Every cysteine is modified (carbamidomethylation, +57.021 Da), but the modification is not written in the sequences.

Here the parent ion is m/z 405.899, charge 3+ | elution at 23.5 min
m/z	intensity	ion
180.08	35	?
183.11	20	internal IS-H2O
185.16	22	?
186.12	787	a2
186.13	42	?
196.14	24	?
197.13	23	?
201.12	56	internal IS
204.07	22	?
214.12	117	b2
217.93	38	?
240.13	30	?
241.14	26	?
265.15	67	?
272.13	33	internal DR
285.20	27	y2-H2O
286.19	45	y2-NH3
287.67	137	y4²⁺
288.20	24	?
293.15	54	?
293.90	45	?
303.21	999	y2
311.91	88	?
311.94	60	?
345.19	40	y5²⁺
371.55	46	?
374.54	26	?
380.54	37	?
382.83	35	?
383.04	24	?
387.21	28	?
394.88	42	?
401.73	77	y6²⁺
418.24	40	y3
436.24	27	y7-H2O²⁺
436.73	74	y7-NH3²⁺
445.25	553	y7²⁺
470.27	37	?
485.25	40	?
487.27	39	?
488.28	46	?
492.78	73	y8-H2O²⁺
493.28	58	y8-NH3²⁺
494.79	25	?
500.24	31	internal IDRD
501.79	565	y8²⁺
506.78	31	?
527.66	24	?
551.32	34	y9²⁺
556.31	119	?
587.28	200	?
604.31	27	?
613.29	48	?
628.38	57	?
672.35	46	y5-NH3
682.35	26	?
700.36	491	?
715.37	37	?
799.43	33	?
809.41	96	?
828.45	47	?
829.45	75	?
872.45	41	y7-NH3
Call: NVISIDRDKR, probability 99%
Modified residues: none
Molecular formula: C50H90N18O17
Calculated mass: 1214.6731 Da
Explained intensity: 62%
Backbone bonds with an ion: 8 of 9
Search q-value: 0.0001
Protein's organism: Chaetomium thermophilum
Measured neutral mass: 1214.675 Da
Order taken from the database: K9-R10

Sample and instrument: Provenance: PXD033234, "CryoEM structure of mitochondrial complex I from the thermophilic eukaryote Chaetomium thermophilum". Taxon: Thermochaetoides thermophila. Purified complex I reduced with TCEP, alkylated with IAA, digested on S-Trap, C18 desalted; nanoLC on 50 cm C18 column, 45 min gradient, Orbitrap Fusion Lumos data-dependent HCD. The sample: material: purified mitochondrial complex I. Peptides were generated by digestion with trypsin. The instrument in this experiment was Orbitrap Fusion Lumos; ions were fragmented by HCD.